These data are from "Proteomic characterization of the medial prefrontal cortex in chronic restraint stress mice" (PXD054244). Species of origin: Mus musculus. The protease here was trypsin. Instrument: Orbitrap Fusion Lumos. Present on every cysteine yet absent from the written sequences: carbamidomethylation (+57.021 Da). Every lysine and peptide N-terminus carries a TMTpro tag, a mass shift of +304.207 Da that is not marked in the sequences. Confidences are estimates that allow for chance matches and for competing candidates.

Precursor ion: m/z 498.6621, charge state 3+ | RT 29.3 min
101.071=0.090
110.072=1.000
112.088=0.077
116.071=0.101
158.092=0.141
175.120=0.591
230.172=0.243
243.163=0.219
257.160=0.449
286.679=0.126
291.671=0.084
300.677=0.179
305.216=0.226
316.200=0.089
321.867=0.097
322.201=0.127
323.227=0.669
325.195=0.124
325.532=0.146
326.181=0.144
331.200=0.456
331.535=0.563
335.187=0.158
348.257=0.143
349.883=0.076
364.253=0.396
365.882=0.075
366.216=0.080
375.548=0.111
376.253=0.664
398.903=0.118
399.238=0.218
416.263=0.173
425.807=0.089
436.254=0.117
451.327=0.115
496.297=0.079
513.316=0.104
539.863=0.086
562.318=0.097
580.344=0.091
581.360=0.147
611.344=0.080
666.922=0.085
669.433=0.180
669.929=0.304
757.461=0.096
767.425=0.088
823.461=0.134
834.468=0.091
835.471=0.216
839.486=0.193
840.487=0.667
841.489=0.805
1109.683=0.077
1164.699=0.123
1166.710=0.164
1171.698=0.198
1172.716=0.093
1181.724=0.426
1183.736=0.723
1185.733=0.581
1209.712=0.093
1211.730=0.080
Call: KLVEQLR (fairly high)
Molecular formula: C55[13C]14H122N14[15N]4O17
Bonds covered: 4 of 6
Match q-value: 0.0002
Protein match: Guanine nucleotide-binding protein G(I)/G(S)/G(O) subunit gamma-7 (Gng7, Q61016)
Measured neutral mass: 1492.964 Da
Stretches of unproven order: V3-E4, Q5-L6
Assigned peaks: y1 = 175.120, tag ion = 305.216, y3-17 = 399.238, y3 = 416.263, y1-17 = 158.092, y6 = 757.461, imm. Q = 101.071, b2^2 = 425.807, b4^2 = 539.863, imm. R-17 = 112.088